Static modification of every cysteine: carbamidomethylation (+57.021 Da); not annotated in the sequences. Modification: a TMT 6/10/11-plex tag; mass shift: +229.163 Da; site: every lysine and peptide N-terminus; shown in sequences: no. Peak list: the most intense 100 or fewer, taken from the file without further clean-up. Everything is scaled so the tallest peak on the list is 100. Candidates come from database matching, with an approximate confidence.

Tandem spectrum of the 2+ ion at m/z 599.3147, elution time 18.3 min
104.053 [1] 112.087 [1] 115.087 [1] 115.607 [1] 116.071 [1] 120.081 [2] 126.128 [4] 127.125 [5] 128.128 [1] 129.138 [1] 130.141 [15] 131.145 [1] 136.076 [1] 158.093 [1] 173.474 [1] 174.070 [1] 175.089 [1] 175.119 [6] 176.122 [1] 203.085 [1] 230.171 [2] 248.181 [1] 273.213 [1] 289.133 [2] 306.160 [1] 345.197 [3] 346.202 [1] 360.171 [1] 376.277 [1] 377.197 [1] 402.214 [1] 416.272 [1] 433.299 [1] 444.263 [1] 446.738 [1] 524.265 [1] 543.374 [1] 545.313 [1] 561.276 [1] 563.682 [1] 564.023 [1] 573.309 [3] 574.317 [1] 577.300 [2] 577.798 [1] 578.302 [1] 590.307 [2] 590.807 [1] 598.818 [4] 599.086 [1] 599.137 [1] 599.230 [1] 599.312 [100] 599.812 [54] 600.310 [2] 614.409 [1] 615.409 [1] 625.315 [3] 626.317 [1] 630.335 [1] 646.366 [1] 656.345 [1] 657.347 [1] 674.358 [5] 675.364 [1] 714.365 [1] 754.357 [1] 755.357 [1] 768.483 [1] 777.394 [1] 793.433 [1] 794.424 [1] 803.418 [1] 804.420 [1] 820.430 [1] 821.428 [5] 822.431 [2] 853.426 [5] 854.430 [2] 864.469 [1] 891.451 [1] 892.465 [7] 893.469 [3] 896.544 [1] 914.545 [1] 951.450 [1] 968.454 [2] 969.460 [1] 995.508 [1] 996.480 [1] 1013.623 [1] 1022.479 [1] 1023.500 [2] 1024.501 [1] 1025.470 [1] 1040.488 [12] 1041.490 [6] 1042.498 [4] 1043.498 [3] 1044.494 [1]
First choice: DVETFAMR
Certainty: strong, 90%
Modifications: only the fixed ones
Calculated mass: 1196.6062 Da
Precursor mass error: +7.2 ppm
Matched intensity: 83%
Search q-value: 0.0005
From protein: Serine hydroxymethyltransferase (shmt, Q8W4V3)
Position in protein: 498-505
Organism: Chlamydomonas reinhardtii
Stretches of unproven order: none
Peak identities: 175.119 -> y1; 306.160 -> y2; 377.197 -> y3; 524.265 -> y4; 625.315 -> y5; 754.357 -> y6; 853.426 -> y7; 345.197 -> b1; 444.263 -> b2; 573.309 -> b3; 674.358 -> b4; 821.428 -> b5; 892.465 -> b6; 1023.500 -> b7; 158.093 -> y1-NH3; 289.133 -> y2-NH3; 360.171 -> y3-NH3; 656.345 -> b4-H2O; 803.418 -> b5-H2O; 416.272 -> a2; 545.313 -> a3; 646.366 -> a4; 793.433 -> a5; 864.469 -> a6; 995.508 -> a7; 590.307 -> parent-H2O++; 599.312 -> parent++; 175.089 -> internal-AM-CO; 203.085 -> internal-AM; 104.053 -> immonium M; 112.087 -> immonium R-NH3; 120.081 -> immonium F; 230.171 -> whole tag; 126.128 -> reporter; 127.125 -> reporter; 128.128 -> reporter; 129.138 -> reporter; 130.141 -> reporter; 131.145 -> reporter; 176.122 -> y1 isotope; 346.202 -> b1 isotope; 574.317 -> b3 isotope; 590.807 -> parent-H2O++ isotope; 599.812 -> parent++ isotope; 600.310 -> parent++ 2nd isotope; 626.317 -> y5 isotope; 657.347 -> b4-H2O isotope; 675.364 -> b4 isotope; 755.357 -> y6 isotope; 804.420 -> b5-H2O isotope; 822.431 -> b5 isotope; 854.430 -> y7 isotope; 893.469 -> b6 isotope; 1024.501 -> b7 isotope

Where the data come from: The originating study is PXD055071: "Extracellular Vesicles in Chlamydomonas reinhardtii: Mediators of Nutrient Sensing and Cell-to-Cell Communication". The sample is from Chlamydomonas reinhardtii. Recorded for this sample: material: extracellular vesicles from culture medium. The peptides come from proteins digested with trypsin. Which instrument and fragmentation? Orbitrap Fusion and HCD.